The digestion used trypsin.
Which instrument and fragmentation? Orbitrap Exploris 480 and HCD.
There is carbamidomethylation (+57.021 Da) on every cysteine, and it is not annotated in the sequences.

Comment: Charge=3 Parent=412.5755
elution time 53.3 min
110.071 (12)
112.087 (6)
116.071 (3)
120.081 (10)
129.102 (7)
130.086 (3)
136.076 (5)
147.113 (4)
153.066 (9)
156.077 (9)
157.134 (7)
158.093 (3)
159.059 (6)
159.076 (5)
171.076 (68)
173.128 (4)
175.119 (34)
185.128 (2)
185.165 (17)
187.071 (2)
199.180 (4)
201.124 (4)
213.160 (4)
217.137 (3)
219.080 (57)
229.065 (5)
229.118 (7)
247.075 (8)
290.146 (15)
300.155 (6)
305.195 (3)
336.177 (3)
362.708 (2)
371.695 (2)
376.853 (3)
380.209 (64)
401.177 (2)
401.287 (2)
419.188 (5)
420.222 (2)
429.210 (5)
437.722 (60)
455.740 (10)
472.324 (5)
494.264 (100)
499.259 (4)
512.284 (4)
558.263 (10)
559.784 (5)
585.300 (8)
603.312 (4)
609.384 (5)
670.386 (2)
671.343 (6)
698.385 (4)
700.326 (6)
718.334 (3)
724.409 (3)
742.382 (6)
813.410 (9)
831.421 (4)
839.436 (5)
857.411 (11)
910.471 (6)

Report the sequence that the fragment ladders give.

Given a precursor m/z of 412.5755 and a charge of 3+, the neutral mass equals 1234.705 Da.

y-ion series, C-terminus onward, starting at 19.018 (water plus a proton):
y1 175.119: +156.101 = R
y3 401.287: +226.168 = perhaps L/I + L/I
y4 472.324: +71.037 = A
y5 609.384: +137.060 = H
y6 724.409: +115.025 = D
y7 839.436: +115.027 = D
y8 910.471: +71.035 = A
From the last y ion to the intact peptide (MH+): 325.24 = an open gap

Reading, N- to C-terminus: [325.24]ADDHA[226.168]R (unresolved stretches are given as masses).

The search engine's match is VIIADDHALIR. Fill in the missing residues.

- VII: calculated 325.237, observed 325.24
- LI: calculated 226.168, observed 226.168
The peptide's calculated mass is 1234.703 Da.

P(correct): 99%
Assigned peaks:
- 175.119: y1
- 401.287: y3
- 472.324: y4
- 609.384: y5
- 305.195: y5++
- 724.409: y6
- 362.708: y6++
- 839.436: y7
- 420.222: y7++
- 910.471: y8
- 455.740: y8++
- 512.284: y9++
- 213.160: b2
- 158.093: y1-NH3
- 185.165: a2
- 110.071: imm H
- 112.087: imm R-NH3